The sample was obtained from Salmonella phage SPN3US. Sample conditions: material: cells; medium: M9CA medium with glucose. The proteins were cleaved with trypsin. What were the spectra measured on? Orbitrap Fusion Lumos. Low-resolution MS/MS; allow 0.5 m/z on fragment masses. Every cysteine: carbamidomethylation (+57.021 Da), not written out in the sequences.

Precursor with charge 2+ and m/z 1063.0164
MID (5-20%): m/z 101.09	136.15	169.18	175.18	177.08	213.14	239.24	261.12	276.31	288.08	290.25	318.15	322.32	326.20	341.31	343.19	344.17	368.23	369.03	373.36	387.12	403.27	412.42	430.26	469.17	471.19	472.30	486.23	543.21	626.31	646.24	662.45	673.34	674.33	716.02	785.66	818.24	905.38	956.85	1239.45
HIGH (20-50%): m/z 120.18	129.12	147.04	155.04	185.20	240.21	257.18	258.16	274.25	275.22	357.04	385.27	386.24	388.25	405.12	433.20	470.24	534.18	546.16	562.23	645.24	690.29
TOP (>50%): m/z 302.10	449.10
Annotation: y1 147.04; y3 403.27; y4 534.18; y5 662.45; y7 905.38; y17^2+ 956.85; b2 213.14; y1-H2O 129.12; y2-H2O 257.18; y3-H2O 385.27; y5-NH3 645.24; a2 185.20; a5 486.23; imm F 120.18; y5-NH3 M+1 646.24
Proposed peptides:
1. VIPGFM(ox)IQGGGFNEQMQQK	90%
Elemental formula: C93H145N25O28S2
Calculated mass: 2124.0132 Da
Precursor mass error: +2.4 ppm
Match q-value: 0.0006
Precursor neutral mass: 2124.018 Da
Order taken from the database: V1-I2, P3-F12, N13-E14